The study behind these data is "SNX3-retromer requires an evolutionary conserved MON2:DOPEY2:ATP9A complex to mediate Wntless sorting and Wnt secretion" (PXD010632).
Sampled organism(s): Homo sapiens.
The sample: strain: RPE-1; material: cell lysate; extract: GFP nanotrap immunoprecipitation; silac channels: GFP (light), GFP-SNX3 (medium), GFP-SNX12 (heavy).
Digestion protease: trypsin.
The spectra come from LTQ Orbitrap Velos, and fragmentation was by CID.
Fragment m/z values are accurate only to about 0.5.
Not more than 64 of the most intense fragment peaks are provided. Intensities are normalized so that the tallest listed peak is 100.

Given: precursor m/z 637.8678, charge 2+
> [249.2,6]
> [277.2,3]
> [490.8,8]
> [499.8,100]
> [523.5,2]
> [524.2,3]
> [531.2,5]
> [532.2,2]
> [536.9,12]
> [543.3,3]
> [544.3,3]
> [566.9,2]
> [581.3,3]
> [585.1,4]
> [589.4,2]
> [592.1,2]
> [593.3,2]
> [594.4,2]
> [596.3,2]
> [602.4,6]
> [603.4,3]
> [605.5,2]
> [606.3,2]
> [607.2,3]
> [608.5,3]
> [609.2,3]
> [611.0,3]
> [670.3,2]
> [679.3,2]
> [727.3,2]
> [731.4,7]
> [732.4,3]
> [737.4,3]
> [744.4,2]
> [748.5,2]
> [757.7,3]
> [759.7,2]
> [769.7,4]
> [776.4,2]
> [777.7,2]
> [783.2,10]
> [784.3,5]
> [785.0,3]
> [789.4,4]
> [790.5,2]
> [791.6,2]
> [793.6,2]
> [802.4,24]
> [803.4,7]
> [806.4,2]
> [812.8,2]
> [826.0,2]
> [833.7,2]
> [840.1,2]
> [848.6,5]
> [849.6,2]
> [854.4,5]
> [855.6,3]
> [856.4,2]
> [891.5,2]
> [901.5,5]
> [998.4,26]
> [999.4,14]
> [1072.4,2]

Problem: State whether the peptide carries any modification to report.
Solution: Yes. Mods: a heavy SILAC label on K11.

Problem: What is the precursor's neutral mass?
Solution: 1273.721 Da, which is the difference m/z − 1.00728 multiplied by 2.

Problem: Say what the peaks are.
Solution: y9^2 (499.8), y9 (998.4), y7 (802.4), y9+i (999.4), y6 (731.4), y7+i (803.4), a2 (249.2), y4 (531.2), y8 (901.5), y6+i (732.4), b2 (277.2), b5 (544.3), b8 (891.5), y4+i (532.2), b7 (744.4)

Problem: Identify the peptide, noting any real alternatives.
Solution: LYPVASLFTQK[Label:13C(6)15N(2)] (confidence 99%)

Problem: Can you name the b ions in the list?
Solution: b2, b5, b7 and b8.

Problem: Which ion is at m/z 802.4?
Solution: Peak m/z 802.4 -> y7: the last 7 residues (ASLFTQK), charge 1+.

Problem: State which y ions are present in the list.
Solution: y4, y6, y7, y8 and y9.